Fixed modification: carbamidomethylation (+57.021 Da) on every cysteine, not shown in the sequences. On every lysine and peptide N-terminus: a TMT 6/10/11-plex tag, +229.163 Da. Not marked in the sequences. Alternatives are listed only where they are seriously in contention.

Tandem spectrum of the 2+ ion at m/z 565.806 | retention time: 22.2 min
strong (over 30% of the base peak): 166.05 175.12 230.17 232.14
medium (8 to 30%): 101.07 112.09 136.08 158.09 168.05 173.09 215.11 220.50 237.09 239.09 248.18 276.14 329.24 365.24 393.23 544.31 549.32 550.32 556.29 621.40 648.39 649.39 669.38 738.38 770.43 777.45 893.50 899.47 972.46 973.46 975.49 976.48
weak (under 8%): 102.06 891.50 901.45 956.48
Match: YYITEGR
Est. probability: 0.99
Matched intensity: 55%
Identified fragments: 175.12 (y1), 232.14 (y2), 738.38 (y6), 393.23 (b1), 556.29 (b2), 669.38 (b3), 770.43 (b4), 899.47 (b5), 158.09 (y1-NH3), 215.11 (y2-NH3), 365.24 (a1), 102.06 (imm E), 112.09 (imm R-NH3), 136.08 (imm Y), 230.17 (whole tag)

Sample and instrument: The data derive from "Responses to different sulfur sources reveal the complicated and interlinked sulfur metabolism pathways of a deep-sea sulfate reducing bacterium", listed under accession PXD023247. The sample is from Oceanidesulfovibrio marinus. Sample details: run type: fraction series; strain: CS1; material: cells. Protease for the digest: trypsin. Setup: Q Exactive Plus, HCD.